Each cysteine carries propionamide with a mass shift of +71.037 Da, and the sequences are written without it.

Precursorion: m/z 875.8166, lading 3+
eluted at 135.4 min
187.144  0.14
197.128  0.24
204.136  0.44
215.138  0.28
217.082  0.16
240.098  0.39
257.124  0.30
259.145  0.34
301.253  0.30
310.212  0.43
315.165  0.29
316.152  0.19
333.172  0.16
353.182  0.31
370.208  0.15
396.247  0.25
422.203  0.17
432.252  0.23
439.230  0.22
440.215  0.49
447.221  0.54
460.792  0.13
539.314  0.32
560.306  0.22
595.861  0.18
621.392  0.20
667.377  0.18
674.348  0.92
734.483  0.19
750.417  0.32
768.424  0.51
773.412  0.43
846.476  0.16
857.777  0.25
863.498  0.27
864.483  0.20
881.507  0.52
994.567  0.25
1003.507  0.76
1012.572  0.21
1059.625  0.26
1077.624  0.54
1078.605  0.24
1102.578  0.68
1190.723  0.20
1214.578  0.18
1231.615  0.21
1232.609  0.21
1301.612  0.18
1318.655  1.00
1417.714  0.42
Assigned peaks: no ion series assigned
Suggested sequence: no peptide assigned

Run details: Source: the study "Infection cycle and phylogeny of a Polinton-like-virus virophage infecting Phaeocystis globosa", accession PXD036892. Sample details: method: Q Exactive HF. Cleavage enzyme: trypsin. The technique used to fragment the peptides was HCD.